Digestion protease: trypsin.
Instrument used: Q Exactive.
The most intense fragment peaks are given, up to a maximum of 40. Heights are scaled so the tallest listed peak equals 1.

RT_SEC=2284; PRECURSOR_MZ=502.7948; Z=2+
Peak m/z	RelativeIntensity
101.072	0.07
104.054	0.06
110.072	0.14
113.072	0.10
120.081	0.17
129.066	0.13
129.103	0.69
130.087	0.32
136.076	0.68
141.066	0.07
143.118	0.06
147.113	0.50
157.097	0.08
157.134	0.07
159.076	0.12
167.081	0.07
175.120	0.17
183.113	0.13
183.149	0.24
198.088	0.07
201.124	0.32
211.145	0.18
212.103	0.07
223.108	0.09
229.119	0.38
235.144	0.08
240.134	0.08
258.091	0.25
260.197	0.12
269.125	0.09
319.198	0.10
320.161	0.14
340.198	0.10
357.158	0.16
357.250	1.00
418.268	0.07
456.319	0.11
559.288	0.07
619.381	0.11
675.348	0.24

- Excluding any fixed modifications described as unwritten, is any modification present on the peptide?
  None.

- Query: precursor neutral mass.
  1003.575 Da, which is the difference m/z − 1.00728 multiplied by 2.

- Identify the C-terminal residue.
  Lysine (K)

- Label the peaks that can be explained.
  147.113 y1; 260.197 y2; 357.250 y3; 456.319 y4; 619.381 y5; 129.066 b2; 129.103 y1-H2O; 130.087 y1-NH3; 212.103 b3-H2O; 269.125 b4-H2O; 101.072 a2; 141.066 int. GT-H2O; 157.097 int. GV; 159.076 int. GT; 183.149 int. PL-CO; 211.145 int. PL; 320.161 int. GVY; 136.076 immonium Y

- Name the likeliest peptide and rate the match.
  AGTGVYVPLK 99%

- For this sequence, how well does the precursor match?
  Calculated m/z: 502.7924; error: +4.8 ppm.

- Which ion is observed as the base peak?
  The peak at m/z 357.250 belongs to y3, i.e. the last 3 residues (PLK), charge 1+.